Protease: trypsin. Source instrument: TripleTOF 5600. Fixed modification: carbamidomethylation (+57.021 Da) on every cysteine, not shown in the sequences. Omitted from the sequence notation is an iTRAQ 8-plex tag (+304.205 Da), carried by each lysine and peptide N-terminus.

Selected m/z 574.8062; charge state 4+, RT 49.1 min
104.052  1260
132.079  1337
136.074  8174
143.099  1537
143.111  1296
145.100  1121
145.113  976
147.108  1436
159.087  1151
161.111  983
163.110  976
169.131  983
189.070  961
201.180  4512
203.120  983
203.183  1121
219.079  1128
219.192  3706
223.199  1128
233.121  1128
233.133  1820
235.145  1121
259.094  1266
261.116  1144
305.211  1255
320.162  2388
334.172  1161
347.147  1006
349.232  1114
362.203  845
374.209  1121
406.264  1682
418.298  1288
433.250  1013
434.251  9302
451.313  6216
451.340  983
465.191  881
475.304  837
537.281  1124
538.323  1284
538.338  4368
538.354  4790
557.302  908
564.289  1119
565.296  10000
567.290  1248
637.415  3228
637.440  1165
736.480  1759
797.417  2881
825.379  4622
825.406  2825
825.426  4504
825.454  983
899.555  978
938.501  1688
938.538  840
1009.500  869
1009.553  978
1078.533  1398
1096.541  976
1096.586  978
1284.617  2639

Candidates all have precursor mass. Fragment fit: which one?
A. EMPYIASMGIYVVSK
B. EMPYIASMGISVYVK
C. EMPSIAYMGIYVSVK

A, peptide EMPYIASMGIYVVSK.

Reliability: 99%
Peak identities: 104.052: imm M | 136.074: imm Y | 189.070: internal MG | 219.079: internal SM | 305.211: tag ion | 334.172: internal GIY | 362.203: internal YVV | 374.209: internal PYI | 406.264: a1 | 433.250: internal GIYV | 434.251: b1 | 451.313: y1 | 537.281: a2 | 538.354: y2 | 565.296: b2 | 637.415: y3 | 736.480: y4 | 797.417: a4 | 825.406: b4 | 899.555: y5 | 938.501: b5 | 1009.553: b6 | 1078.533: b7-H2O | 1096.586: b7 | 1284.617: b9